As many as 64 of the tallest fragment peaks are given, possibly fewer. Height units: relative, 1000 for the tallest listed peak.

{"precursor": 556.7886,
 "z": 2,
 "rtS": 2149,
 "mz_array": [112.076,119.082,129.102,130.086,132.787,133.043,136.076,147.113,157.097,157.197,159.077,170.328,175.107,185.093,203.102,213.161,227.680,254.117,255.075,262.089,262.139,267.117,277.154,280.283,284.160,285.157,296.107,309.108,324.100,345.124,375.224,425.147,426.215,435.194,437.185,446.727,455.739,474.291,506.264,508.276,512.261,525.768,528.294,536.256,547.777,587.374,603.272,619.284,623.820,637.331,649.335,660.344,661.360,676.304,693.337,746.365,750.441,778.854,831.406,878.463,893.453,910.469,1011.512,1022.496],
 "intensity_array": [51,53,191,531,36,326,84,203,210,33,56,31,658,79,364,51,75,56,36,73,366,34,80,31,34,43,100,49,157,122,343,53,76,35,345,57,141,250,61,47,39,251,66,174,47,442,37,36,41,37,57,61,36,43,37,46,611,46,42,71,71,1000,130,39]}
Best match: TTC(+57.02)YLVIDK
Chance of being right: 99%
PTMs: carbamidomethylation on C3; Chemical formula: C49H81N11O16S; Theoretical neutral mass: 1111.5583 Da; Error: +3.9 ppm; Matched intensity: 76%; Cleavages seen: 8 of 8; Protein match: Acyloxyacyl hydrolase (AOAH, P28039); Taxon: Homo sapiens; Observed mass: 1111.563 Da
Assignments:
y1-H2O: 129.102
y1-NH3: 130.086
imm C(cam): 133.043
imm Y: 136.076
y1: 147.113
a2: 175.107
b2-H2O: 185.093
b2: 203.102
int(LV): 213.161
y2: 262.139
int(YL): 277.154
int(C(+57.02)Y-CO): 296.107
int(C(+57.02)Y): 324.100
b3-H2O: 345.124
y3: 375.224
int(TC(+57.02)Y): 425.147
int(C(+57.02)YL): 437.185
y7++: 455.739
y4: 474.291
y8++: 506.264
int(C(+57.02)YLV): 536.256
prec-H2O++: 547.777
y5: 587.374
y6: 750.441
y7: 910.469
y8: 1011.512

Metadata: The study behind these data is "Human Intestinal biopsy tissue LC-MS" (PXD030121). The biological source of the sample is Homo sapiens. The sample: material: colon biopsy tissue; clinical group: severe ulcerative colitis; treatment: none (no infliximab history). Proteolysis was carried out with trypsin. How were the spectra acquired? On Orbitrap Exploris 480, using HCD.